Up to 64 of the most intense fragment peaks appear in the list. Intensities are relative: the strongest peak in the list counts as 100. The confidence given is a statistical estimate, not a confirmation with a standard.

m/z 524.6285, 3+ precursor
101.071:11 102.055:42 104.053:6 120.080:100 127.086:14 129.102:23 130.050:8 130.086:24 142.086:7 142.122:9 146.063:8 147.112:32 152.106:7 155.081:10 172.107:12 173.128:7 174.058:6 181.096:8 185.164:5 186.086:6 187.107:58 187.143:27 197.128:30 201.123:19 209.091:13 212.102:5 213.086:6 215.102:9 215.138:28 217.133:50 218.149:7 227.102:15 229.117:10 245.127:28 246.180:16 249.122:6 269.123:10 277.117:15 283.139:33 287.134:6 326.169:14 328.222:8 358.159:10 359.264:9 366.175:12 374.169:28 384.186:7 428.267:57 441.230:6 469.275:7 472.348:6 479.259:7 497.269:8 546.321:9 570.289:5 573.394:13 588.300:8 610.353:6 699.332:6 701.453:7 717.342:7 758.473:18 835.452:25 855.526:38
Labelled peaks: y1+ at 147.112 | y2+ at 246.180 | y3+ at 359.264 | y4+ at 472.348 | y5+ at 573.394 | y6+ at 701.453 | y7+ at 758.473 | y8+ at 855.526 | y8++ at 428.267 | b2+ at 215.138 | b4+ at 441.230 | b5+ at 588.300 | b6+ at 717.342 | y1-H2O+ at 129.102 | y1-NH3+ at 130.086 | b2-H2O+ at 197.128 | b3-H2O+ at 326.169 | b5-H2O+ at 570.289 | b6-H2O+ at 699.332 | a2+ at 187.143 | int(PG-CO) at 127.086 | int(PG) at 155.081 | int(GQ) at 186.086 | int(EP-H2O) at 209.091 | int(PF-CO) at 217.133 | int(EP) at 227.102 | int(PF) at 245.127 | int(FE-CO) at 249.122 | int(GQT-H2O) at 269.123 | int(FE) at 277.117 | int(PGQ) at 283.139 | int(GQT) at 287.134 | int(TLL) at 328.222 | int(EPF) at 374.169 | int(PGQT) at 384.186 | int(PGQTL) at 497.269 | int(PGQTLL) at 610.353 | Q immonium at 101.071 | E immonium at 102.055 | F immonium at 120.080
Peptide candidates: {"LTEPFEPGQTLLVK": 0.99}
Mods: none; Monoisotopic mass: 1570.8607 Da; Error: +1.9 ppm; Matched intensity: 75%; Measured neutral mass: 1570.864 Da

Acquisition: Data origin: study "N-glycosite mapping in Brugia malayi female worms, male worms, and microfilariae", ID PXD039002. The sample originates from Brugia malayi. Sample details: material: microfilariae; time: microfilariae; treatment: PNGase F deglycosylation in 18O water; extract: total tryptic peptides (no enrichment). The digest was prepared with trypsin. Fragmentation was carried out by HCD, with Q Exactive as the instrument.